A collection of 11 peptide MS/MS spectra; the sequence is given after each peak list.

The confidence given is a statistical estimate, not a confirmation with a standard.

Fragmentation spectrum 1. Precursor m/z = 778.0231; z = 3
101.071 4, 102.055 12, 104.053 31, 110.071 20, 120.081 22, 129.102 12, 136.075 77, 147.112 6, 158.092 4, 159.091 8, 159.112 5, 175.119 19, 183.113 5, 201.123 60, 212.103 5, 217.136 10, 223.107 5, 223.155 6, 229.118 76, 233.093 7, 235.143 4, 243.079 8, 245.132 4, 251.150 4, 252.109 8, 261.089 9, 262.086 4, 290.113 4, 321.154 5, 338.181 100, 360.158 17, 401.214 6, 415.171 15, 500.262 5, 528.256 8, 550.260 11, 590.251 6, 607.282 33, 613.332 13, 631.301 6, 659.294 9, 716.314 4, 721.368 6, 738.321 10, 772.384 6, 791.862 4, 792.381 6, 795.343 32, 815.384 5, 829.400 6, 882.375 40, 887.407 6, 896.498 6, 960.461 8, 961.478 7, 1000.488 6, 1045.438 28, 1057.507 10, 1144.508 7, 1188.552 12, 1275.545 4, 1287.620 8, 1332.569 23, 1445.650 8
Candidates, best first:
- VEMIYNHIGMVYSGMGPDYR 0.99
Fragment annotation:
102.06	immonium E
104.05	immonium M
110.07	immonium H
136.08	immonium Y
158.09	y1-17
175.12	y1
201.12	a2
217.14	internal MI-28
223.16	internal HI-28
229.12	b2
233.09	internal EM-28
243.08	internal EM-18
245.13	internal MI
251.15	internal HI
252.11	internal NH
261.09	internal EM
321.15	y2-17
338.18	y2
360.16	b3
415.17	internal YNH
528.26	internal IYNH
550.26	y4
590.25	y5-17
607.28	y5
738.32	y6
791.86	y14^2
795.34	y7
882.38	y8
887.41	b7
1000.49	b8
1045.44	y9
1057.51	b9
1144.51	y10
1188.55	b10
1275.55	y11
1287.62	b11
1332.57	y12
1445.65	y13

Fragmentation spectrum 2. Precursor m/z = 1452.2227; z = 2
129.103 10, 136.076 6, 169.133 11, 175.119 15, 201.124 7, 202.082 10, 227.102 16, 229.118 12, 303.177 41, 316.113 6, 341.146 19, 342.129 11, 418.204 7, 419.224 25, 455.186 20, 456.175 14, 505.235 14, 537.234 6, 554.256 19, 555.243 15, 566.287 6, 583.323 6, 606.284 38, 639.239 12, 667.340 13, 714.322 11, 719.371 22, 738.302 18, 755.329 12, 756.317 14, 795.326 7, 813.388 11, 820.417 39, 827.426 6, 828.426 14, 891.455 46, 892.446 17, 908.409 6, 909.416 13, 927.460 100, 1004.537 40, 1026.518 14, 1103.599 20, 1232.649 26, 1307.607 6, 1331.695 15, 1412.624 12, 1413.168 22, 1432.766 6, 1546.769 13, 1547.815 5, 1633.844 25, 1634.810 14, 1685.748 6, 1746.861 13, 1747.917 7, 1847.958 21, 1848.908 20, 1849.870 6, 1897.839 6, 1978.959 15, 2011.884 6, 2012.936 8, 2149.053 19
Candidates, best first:
- SNPENNVGLMTLSNTVEVLATLTSDAGR 0.99
Fragment annotation:
175.12	y1
201.12	internal LS
202.08	b2
227.10	internal PE
229.12	internal VE
303.18	y3
341.15	internal NPE
418.20	y4
455.19	internal NPEN
505.24	y5
554.26	internal PENNV
606.28	y6
639.24	b6-17
719.37	y7
738.30	b7-17
755.33	b7
795.33	b8-17
820.42	y8
891.46	y9
908.41	b9-17
1004.54	y10
1103.60	y11
1232.65	y12
1432.77	y14
1633.84	y16
1847.96	y18

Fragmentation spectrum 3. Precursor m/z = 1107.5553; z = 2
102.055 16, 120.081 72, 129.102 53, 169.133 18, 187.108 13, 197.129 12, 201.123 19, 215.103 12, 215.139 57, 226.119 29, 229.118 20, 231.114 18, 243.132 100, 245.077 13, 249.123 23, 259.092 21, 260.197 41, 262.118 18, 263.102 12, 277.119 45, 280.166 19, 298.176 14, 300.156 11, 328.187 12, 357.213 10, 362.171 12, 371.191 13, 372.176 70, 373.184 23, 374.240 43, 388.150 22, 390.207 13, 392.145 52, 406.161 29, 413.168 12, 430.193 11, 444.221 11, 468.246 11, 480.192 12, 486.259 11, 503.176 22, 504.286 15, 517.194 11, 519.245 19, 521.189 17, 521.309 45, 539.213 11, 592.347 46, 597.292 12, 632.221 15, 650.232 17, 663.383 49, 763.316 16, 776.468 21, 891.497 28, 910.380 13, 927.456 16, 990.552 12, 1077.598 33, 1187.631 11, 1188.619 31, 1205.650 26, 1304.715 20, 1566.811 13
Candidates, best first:
- IEEFEDFVQSVDIAAFNKI 0.99
Fragment annotation:
102.06	immonium E
120.08	immonium F
187.11	internal SV
201.12	internal DI-28
215.10	internal VD
215.14	a2
229.12	internal DI
243.13	b2
245.08	internal ED
249.12	internal EF-28
259.09	internal EE
260.20	y2
262.12	internal FN
263.10	internal DF
277.12	internal EF
300.16	internal DIA
328.19	internal VDI
357.21	y3-17
362.17	internal DFV
371.19	internal DIAA
372.18	b3
374.24	y3
388.15	internal EEF-18
392.15	internal FED
406.16	internal EEF
430.19	internal QSVD
504.29	y4-17
519.25	b4
521.19	internal EFED
521.31	y4
539.21	internal FEDF
592.35	y5
663.38	y6
763.32	b6
776.47	y7
891.50	y8
910.38	b7
990.55	y9
1077.60	y10
1187.63	y11-18
1188.62	y11-17
1205.65	y11
1304.72	y12
1566.81	y14

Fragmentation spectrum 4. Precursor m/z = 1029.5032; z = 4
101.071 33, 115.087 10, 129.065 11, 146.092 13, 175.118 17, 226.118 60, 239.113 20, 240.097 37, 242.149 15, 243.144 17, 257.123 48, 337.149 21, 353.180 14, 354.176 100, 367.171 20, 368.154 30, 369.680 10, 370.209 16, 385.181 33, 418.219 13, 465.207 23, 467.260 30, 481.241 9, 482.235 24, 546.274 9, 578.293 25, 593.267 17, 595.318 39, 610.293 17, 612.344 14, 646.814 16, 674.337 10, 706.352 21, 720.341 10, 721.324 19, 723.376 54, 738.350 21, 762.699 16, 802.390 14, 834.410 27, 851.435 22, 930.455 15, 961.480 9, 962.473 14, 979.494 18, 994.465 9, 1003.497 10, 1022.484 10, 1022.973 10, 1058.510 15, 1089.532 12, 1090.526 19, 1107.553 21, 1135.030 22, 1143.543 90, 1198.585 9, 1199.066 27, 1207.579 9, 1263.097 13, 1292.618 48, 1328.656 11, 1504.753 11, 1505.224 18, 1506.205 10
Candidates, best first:
- QQQPQQLQQPQQLQQPQQQQQQQPHQQQQQGWR 0.99
Fragment annotation:
101.07	a1
175.12	y1
226.12	internal QP
239.11	b2-18
240.10	b2-17
242.15	internal QL
257.12	b2
354.18	internal QQP
367.17	b3-18
368.15	b3-17
370.21	internal QQL
385.18	b3
418.22	y3
465.21	b4-17
467.26	internal PQQL
482.24	b4
546.27	y4
593.27	b5-17
595.32	internal PQQLQ
610.29	b5
646.81	y10^2
674.34	y5
720.34	b6-18
721.32	b6-17
723.38	internal PQQLQQ
738.35	b6
762.70	y18^3
802.39	y6
834.41	b7-17
851.44	b7
930.46	y7
961.48	b8-18
962.47	b8-17
979.49	b8
1003.50	y24^3
1022.48	y16-17^2
1058.51	y8
1089.53	b9-18
1090.53	b9-17
1107.55	b9
1135.03	y18-17^2
1143.54	y18^2
1199.07	y19-17^2
1207.58	y19^2
1263.10	y20-17^2
1292.62	y10

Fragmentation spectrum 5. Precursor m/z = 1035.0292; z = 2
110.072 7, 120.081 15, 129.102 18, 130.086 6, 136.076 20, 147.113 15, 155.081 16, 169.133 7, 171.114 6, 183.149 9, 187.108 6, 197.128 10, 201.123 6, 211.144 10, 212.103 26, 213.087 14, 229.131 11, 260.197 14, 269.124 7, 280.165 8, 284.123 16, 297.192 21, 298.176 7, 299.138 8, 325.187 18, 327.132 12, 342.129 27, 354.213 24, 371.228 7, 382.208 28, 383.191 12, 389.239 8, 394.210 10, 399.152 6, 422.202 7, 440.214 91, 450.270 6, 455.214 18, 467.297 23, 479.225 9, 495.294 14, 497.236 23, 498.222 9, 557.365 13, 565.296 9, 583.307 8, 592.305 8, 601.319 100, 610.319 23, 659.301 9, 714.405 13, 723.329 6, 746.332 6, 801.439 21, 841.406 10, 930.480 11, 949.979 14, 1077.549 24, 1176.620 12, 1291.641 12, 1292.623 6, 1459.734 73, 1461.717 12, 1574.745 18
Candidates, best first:
- LGPGGLDPADVFESLPDELK 0.99
Fragment annotation:
120.08	immonium F
129.10	y1-18
130.09	y1-17
147.11	y1
155.08	internal GP
171.11	b2
183.15	internal LP-28
201.12	internal SL
211.14	internal LP
212.10	internal GPG
213.09	internal DP
260.20	y2
269.12	internal GPGG
280.17	internal SLP-18
284.12	internal DPA
297.19	a4
298.18	internal SLP
325.19	b4
342.13	internal PDE
354.21	a5
371.23	y3-18
382.21	b5
383.19	internal GLDP
389.24	y3
399.15	internal DPAD
440.21	internal PGGLD
455.21	internal LPDE
467.30	a6
495.29	b6
583.31	y5-18
592.31	b7-18
601.32	y5
610.32	b7
659.30	internal PADVFE
714.41	y6
801.44	y7
930.48	y8
949.98	y18^2
1077.55	y9
1176.62	y10
1291.64	y11
1459.73	y13
1574.75	y14

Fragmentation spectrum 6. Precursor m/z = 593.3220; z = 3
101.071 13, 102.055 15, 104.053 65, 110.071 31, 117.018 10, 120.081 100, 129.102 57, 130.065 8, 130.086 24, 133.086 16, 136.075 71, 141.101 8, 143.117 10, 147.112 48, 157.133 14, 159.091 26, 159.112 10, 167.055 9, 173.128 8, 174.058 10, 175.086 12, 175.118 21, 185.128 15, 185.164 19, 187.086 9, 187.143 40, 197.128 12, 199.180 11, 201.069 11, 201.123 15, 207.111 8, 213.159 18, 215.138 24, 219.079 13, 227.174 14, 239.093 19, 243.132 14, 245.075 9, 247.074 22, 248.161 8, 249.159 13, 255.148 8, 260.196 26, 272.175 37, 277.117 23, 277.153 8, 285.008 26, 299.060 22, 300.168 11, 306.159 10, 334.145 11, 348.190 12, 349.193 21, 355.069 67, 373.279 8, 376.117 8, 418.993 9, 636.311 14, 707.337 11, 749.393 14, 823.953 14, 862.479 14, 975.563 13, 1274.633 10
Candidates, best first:
- MDELQLFRGDTVILK 0.90
Fragment annotation:
101.07	immonium Q
102.06	immonium E
104.05	immonium M
120.08	immonium F
129.10	y1-18
130.09	y1-17
147.11	y1
187.14	y3^2
219.08	a2
247.07	b2
260.20	y2
373.28	y3
376.12	b3
823.95	y14^2

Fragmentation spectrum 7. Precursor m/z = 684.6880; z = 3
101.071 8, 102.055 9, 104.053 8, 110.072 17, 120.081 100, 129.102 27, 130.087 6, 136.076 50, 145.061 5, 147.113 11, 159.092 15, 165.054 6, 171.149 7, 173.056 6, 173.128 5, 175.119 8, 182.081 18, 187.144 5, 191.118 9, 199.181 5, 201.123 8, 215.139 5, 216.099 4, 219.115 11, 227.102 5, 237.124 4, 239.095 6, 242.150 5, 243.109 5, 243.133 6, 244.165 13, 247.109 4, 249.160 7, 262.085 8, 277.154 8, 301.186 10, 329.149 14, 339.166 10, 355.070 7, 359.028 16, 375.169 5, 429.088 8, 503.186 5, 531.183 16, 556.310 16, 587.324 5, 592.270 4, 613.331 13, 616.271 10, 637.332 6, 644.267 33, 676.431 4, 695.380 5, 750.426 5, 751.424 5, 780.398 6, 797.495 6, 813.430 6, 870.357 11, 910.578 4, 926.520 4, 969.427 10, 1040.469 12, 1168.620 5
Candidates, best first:
- NM[Oxidation]IIVPEMTGSIIGVYNGK 0.90
Fragment annotation:
102.06	immonium E
104.05	immonium M
129.10	y1-18
130.09	y1-17
136.08	immonium Y
147.11	y1
262.09	b2
375.17	b3
587.32	b5
637.33	y6
750.43	y7
813.43	b7

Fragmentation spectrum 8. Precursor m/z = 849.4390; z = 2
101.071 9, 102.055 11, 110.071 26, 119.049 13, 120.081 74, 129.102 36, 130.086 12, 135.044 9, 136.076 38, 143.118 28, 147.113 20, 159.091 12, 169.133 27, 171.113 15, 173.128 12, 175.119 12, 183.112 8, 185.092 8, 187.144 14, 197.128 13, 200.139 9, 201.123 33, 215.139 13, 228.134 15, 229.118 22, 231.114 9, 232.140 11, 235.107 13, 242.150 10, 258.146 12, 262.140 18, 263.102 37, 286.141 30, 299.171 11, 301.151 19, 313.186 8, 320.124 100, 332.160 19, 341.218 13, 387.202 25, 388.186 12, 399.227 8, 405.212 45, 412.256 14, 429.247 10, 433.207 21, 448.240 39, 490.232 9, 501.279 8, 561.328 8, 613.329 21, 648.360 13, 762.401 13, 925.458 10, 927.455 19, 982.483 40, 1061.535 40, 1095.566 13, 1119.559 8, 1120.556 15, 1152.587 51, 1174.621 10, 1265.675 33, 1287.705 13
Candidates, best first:
- FDGILGLGYNSISVDK 0.99
Fragment annotation:
120.08	immonium F
129.10	y1-18
130.09	y1-17
136.08	immonium Y
143.12	internal GI-28
147.11	y1
171.11	internal GI
173.13	internal SI-28
183.11	internal SI-18
201.12	internal SI
228.13	internal GLG
235.11	a2
262.14	y2
263.10	b2
286.14	internal DGI
320.12	b3
341.22	internal GILG
405.21	a4
433.21	b4
448.24	y4
561.33	y5
648.36	y6
762.40	y7
925.46	y8
982.48	y9
1095.57	y10
1152.59	y11
1265.68	y12

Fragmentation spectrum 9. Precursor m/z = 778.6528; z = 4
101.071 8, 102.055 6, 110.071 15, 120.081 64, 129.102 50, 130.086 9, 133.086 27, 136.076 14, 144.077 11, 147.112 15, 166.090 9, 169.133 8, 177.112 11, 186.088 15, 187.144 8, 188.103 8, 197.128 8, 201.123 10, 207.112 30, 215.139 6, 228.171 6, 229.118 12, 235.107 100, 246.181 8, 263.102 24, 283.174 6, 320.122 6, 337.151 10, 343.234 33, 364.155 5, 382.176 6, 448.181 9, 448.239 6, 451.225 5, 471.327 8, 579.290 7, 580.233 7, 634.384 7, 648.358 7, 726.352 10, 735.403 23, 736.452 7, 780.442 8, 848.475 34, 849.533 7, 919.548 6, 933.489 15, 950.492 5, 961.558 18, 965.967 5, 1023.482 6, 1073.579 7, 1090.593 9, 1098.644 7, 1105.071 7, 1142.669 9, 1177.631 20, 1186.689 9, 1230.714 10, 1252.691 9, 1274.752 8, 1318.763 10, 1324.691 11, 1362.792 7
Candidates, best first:
- DFGQVEVKPEM[Oxidation]IGHYLGEFALTYKPVK 0.90
Fragment annotation:
101.07	immonium Q
102.06	immonium E
110.07	immonium H
120.08	immonium F
129.10	y1-18
130.09	y1-17
136.08	immonium Y
147.11	y1
228.17	y2-18
235.11	a2
246.18	y2
263.10	b2
320.12	b3
343.23	y3
448.18	b4
471.33	y4
634.38	y5
950.49	y25^3
1023.48	b18^2
1105.07	y19^2
1252.69	y11

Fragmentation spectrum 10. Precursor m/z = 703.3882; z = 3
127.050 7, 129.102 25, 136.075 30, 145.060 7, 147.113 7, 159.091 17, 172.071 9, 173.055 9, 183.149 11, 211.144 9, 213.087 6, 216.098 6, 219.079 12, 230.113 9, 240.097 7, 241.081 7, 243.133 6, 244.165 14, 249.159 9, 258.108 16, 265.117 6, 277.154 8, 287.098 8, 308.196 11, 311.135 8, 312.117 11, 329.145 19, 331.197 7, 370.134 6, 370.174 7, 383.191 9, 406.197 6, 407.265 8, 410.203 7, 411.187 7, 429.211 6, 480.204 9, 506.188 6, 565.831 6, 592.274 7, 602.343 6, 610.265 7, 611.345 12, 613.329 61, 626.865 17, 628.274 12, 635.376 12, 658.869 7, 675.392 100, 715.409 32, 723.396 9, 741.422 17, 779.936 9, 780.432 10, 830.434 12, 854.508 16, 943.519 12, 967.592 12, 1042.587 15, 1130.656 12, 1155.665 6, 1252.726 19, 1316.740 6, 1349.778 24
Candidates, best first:
- QEAVSMIPPIVLDVRPTDK 0.99
Fragment annotation:
129.10	y1-18
147.11	y1
183.15	internal IP-28
211.14	internal IP
219.08	internal SM
230.11	a2
240.10	b2-18
241.08	b2-17
258.11	b2
308.20	internal IPP
311.14	b3-18
312.12	b3-17
329.15	b3
407.27	internal PPIV
410.20	b4-18
411.19	b4-17
626.87	y11^2
628.27	b6-18
635.38	internal PPIVLD
675.39	y12^2
715.41	y6
830.43	y7
943.52	y8
1042.59	y9
1155.67	y10
1252.73	y11
1349.78	y12

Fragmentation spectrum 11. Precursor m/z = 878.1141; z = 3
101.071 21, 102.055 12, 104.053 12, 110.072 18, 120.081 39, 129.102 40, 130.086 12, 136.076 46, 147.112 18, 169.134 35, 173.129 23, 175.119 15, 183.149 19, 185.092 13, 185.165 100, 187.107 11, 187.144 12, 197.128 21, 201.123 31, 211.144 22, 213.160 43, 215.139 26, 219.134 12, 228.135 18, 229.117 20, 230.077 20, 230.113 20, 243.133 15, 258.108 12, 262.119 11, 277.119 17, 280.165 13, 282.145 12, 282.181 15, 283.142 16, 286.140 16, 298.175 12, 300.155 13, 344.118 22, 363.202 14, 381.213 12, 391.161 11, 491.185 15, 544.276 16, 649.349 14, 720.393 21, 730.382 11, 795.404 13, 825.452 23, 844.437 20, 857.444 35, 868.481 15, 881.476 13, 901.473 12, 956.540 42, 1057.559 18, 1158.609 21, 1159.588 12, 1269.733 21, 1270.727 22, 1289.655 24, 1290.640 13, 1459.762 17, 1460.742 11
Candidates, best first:
- VINDNFEIVEGLMTTVHATTATQK 0.90
Fragment annotation:
101.07	immonium Q
102.06	immonium E
104.05	immonium M
110.07	immonium H
120.08	immonium F
129.10	y1-18
130.09	y1-17
147.11	y1
185.17	a2
213.16	b2
282.15	internal EGL-18
286.14	internal VEG
300.16	internal EGL
344.12	internal NDN
391.16	internal NFE
491.19	internal NDNF
649.35	y6
720.39	y7
730.38	y14^2
844.44	y16^2
857.44	y8
1057.56	y10
1158.61	y11
1289.66	y12
1459.76	y14

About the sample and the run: The analysed material came from Drosophila melanogaster. Digestion: trypsin. Acquisition details: instrument Q Exactive, fragmentation HCD.